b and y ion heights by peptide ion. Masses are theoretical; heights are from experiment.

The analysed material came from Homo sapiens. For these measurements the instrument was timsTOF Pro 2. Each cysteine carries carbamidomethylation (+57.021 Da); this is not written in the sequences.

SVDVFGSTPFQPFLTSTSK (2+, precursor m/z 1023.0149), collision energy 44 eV
picco 187.108: 59 <b2>
picco 302.135: 44 <b3>
picco 335.193: 61 <y3>
picco 401.203: 100 <b4>
picco 422.225: 38 <y4>
picco 523.272: 79 <y5>
picco 548.271: 30 <b5>
picco 605.293: 47 <b6>
picco 636.356: 45 <y6>
picco 692.325: 18 <b7>
picco 783.425: 74 <y7>
picco 793.373: 36 <b8>
picco 880.477: 36 <y8>
picco 890.425: 35 <b9>
picco 1008.536: 33 <y9>
picco 1037.494: 74 <b10>
picco 1155.604: 20 <y10>
picco 1165.552: 61 <b11>
picco 1252.657: 42 <y11>
picco 1353.705: 15 <y12>
picco 1440.737: 23 <y13>
picco 1497.758: 47 <y14>
picco 1522.758: 18 <b14>
picco 1644.827: 30 <y15>

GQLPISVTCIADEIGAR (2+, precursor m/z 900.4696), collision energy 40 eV
picco 299.171: 28 <b3>
picco 303.178: 89 <y3>
picco 396.224: 53 <b4>
picco 416.262: 43 <y4>
picco 509.308: 60 <b5>
picco 545.304: 66 <y5>
picco 596.340: 29 <b6>
picco 660.331: 100 <y6>
picco 731.368: 42 <y7>
picco 796.456: 27 <b8>
picco 844.452: 13 <y8>
picco 956.487: 60 <b9>
picco 1004.483: 36 <y9>
picco 1069.571: 31 <b10>
picco 1105.531: 31 <y10>
picco 1204.599: 89 <y11>
picco 1255.635: 12 <b12>
picco 1291.631: 45 <y12>
picco 1404.715: 28 <y13>
picco 1497.762: 66 <b14>
picco 1501.768: 57 <y14>

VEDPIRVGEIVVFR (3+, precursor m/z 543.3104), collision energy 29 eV
picco 229.118: 47 <b2>
picco 344.145: 34 <b3>
picco 421.256: 23 <y3>
picco 520.324: 23 <y4>
picco 537.825: 9 <y9^2>
picco 594.367: 16 <y10^2>
picco 633.408: 25 <y5>
picco 642.893: 100 <y11^2>
picco 700.406: 70 <y12^2>
picco 710.383: 20 <b6>
picco 762.451: 22 <y6>
picco 764.928: 51 <y13^2>
picco 918.541: 29 <y8>